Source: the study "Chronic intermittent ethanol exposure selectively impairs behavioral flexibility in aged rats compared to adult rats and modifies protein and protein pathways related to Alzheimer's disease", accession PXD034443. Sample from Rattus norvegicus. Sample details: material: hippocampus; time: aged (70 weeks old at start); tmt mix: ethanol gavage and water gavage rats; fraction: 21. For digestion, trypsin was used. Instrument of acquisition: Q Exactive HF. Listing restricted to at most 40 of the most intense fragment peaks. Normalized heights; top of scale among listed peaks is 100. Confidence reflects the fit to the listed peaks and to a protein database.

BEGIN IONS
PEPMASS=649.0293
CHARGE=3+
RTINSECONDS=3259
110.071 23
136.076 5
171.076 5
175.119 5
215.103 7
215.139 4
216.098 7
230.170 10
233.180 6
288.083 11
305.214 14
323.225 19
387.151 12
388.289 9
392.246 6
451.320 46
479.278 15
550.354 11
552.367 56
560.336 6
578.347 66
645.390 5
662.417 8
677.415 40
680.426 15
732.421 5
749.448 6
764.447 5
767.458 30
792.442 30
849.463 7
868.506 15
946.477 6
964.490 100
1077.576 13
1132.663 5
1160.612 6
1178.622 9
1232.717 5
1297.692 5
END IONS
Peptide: (tmtpro)-SSVVN(deam)GDLTSQTK(tmtpro) (very high)
Modifications: a TMTpro tag on the N-terminus, deamidation on N5 and a TMTpro tag on K13 | Formula: C70[13C]14H143N17[15N]4O30 | Intensity explained: 84% | Observed mass: 1944.066 Da | Residues the ladder does not order: none
Matched peaks:
  215.103 internal VN(deam)
  215.139 internal LT
  216.098 internal SQ
  288.083 internal N(deam)GD
  305.214 intact tag
  387.151 internal VN(deam)GD
  392.246 b1
  451.320 y1
  479.278 b2
  550.354 a3
  552.367 y2
  560.336 b3-H2O
  578.347 b3
  662.417 y3-H2O
  677.415 b4
  680.426 y3
  749.448 y4-H2O
  764.447 a5
  767.458 y4
  792.442 b5
  849.463 b6
  868.506 y5
  946.477 b7-H2O
  964.490 b7
  1077.576 b8
  1160.612 b9-H2O
  1178.622 b9